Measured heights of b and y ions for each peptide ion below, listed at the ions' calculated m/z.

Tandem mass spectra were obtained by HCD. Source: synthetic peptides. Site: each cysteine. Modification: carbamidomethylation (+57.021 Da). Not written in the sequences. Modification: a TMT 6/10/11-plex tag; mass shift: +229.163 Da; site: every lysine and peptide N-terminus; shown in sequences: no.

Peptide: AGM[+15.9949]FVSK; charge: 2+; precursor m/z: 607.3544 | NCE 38
[301.207,86] [b1] [358.229,42] [b2] [376.276,66] [y1] [463.308,100] [y2] [505.264,14] [b3]
[562.376,66] [y3] [652.333,13] [b4] [709.445,45] [y4] [751.401,13] [b5] [838.433,5] [b6]
[913.501,9] [y6]

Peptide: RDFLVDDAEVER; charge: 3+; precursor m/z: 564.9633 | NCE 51
[175.119,75] [y1] [193.639,24] [b1++] [251.153,100] [b2++] [304.162,8] [y2] [324.687,13] [b3++]
[381.229,10] [b4++] [386.271,7] [b1] [403.230,19] [y3] [430.763,5] [b5++] [488.277,20] [b6++]
[501.298,15] [b2] [532.273,6] [y4] [545.790,28] [b7++] [581.309,2] [b8++] [603.310,31] [y5]
[648.367,8] [b3] [718.337,8] [y6] [761.451,7] [b4] [833.364,5] [y7] [860.519,1] [b5]
[932.432,3] [y8] [975.546,4] [b6] [1090.573,6] [b7]

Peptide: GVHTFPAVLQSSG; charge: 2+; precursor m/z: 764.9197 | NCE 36
[163.071,8] [y2] [250.103,3] [y3] [287.192,3] [b1] [378.162,4] [y4] [386.260,8] [b2]
[434.748,21] [b6++] [470.266,100] [b7++] [519.800,36] [b8++] [523.319,27] [b3] [576.342,5] [b9++]
[624.367,35] [b4] [727.404,6] [b12++] [758.404,2] [y8] [771.435,55] [b5] [868.488,3] [b6]
[939.525,15] [b7] [1038.593,13] [b8] [1151.677,4] [b9]

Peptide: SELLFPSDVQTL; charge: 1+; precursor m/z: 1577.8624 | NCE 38
[132.102,1] [y1] [317.202,10] [b1] [446.245,75] [b2] [559.329,100] [b3] [672.413,92] [b4]
[759.388,1] [y7] [819.481,29] [b5] [1003.566,1] [b7] [1118.593,9] [b8]

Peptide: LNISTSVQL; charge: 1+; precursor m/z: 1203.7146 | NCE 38
[260.160,2] [y2] [343.254,41] [b1] [457.297,100] [b2] [570.381,33] [b3] [657.413,35] [b4]
[758.461,22] [b5] [845.493,27] [b6] [944.561,8] [b7] [1072.620,4] [b8]

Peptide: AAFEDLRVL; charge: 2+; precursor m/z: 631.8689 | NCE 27
[231.170,2] [y2] [301.207,4] [b1] [372.244,4] [b2] [387.271,2] [y3] [500.355,100] [y4]
[516.787,13] [b7++] [519.313,2] [b3] [566.322,8] [b8++] [615.382,3] [y5] [648.355,5] [b4]
[763.382,86] [b5] [891.493,1] [y7] [962.531,2] [y8]

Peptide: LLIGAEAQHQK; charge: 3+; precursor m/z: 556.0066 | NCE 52
[321.200,3] [y3++] [343.254,100] [b1] [376.276,49] [y1] [456.338,97] [b2] [504.334,36] [y2]
[569.422,29] [b3] [626.444,58] [b4] [641.393,6] [y3] [697.481,23] [b5] [826.524,11] [b6]
[897.561,2] [b7]

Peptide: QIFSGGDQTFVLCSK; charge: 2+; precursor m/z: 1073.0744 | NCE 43
[358.229,100] [b1] [376.276,26] [y1] [463.308,14] [y2] [471.313,35] [b2] [618.381,19] [b3]
[623.338,12] [y3] [705.413,7] [b4] [736.422,8] [y4] [762.435,4] [b5] [819.456,4] [b6]
[835.491,3] [y5] [934.483,15] [b7] [982.559,2] [y6] [1062.542,6] [b8] [1163.589,3] [b9]